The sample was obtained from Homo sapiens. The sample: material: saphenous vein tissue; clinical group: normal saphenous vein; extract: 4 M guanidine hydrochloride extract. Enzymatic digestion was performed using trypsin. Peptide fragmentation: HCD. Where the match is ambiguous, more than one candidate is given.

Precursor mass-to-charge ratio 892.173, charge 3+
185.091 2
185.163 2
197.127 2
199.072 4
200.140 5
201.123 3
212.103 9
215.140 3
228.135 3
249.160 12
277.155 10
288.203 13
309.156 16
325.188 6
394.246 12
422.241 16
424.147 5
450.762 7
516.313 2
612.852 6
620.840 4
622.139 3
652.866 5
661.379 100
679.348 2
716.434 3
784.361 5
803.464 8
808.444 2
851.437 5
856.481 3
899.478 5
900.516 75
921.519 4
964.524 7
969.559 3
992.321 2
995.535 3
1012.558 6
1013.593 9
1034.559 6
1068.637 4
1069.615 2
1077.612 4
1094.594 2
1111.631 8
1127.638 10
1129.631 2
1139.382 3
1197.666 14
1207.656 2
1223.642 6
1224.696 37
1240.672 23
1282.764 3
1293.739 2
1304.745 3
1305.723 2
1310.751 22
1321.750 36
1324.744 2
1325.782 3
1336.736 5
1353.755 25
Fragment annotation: {"PS internal": 185.09, "NL-CO internal": 200.14, "IS internal": 201.12, "PN internal": 212.10, "NL internal": 228.14, "YI-CO internal": 249.16, "YI internal": 277.16, "y2": 288.20, "PPN internal": 309.16, "PNL internal": 325.19, "IPPN internal": 422.24, "y8^2": 450.76, "y4": 516.31, "y11^2": 612.85, "b10^2": 620.84, "y12-NH3^2": 652.87, "y12^2": 661.38, "y6": 716.43, "y7": 803.46, "b7": 899.48, "y8": 900.52, "b8-NH3": 995.54, "b8": 1012.56, "y9": 1013.59, "b9-NH3": 1094.59, "b9": 1111.63, "y10": 1127.64, "b20^2": 1129.63, "b10-NH3": 1223.64, "y11": 1224.70, "b10": 1240.67, "y12": 1321.75, "b11-NH3": 1336.74, "b11": 1353.76}
ID: [Carbamyl]-LYISKNHLVEIPPNLPSSLVELR - high; LYISK[Carbamyl]NHLVEIPPNLPSSLVELR - very low
The peaks do not settle the modification site.
Elemental formula: C122H200N32O35
Theoretical neutral mass: 2673.4854 Da
Cleavages seen: 14 of 22
Source protein: Biglycan (BGN, P21810)
Position in protein: 143-165
Species: Homo sapiens
Observed mass: 2673.497 Da
Order not fixed by the main ion series: L1-H7, S18-L19, L22-R23